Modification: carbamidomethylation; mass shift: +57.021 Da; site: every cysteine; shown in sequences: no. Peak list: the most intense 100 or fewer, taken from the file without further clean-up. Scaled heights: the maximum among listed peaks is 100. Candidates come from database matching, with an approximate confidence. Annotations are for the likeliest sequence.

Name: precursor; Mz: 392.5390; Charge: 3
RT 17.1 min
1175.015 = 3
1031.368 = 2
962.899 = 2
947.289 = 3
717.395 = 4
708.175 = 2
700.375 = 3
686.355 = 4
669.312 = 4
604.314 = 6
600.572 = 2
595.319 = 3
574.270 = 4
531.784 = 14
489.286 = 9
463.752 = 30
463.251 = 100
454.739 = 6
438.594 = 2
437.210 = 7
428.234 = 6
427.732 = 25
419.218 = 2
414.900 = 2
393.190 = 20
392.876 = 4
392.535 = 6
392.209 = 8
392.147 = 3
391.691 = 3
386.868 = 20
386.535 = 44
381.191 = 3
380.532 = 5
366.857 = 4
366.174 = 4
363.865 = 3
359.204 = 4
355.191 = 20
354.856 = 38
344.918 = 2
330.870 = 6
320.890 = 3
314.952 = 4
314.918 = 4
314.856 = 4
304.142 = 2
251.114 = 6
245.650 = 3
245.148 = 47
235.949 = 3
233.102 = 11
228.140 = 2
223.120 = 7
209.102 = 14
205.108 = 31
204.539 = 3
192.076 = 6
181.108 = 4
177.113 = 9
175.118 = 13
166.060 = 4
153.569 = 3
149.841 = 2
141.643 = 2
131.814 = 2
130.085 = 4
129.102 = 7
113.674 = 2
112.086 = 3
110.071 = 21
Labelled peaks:
175.118	y1
489.286	y4
245.148	y4++
604.314	y5
717.395	y6
359.204	y6++
427.732	y7++
463.251	y8++
531.784	y9++
354.856	y9+++
251.114	b2
700.375	y6-NH3
419.218	y7-NH3++
454.739	y8-NH3++
233.102	b2-H2O
304.142	b3-H2O
669.312	b6-H2O
223.120	a2
386.535	prec-H2O+++
392.535	prec+++
181.108	int(HA-CO)
209.102	int(HA)
366.174	int(HLD)
437.210	int(AHLD)
110.071	H immonium
112.086	R-NH3 immonium
245.650	y4++ isotope
355.191	y9+++ isotope
386.868	prec-H2O+++ isotope
428.234	y7++ isotope
463.752	y8++ isotope
Proposed peptides:
* [+42.0106]-AHAHLDTGRR	99%
Mods: acetylation on the N-terminus; Chemical formula: C48H78N20O15; Share of listed intensity explained: 72%; From protein: Neutral alpha-glucosidase AB (GANAB, Q14697); Location: 675-684; Taxon: Homo sapiens; Order not shown by the fragments: T7-R9

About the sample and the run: Source organism: Homo sapiens. Digestion: trypsin. The technique used to fragment the peptides was HCD.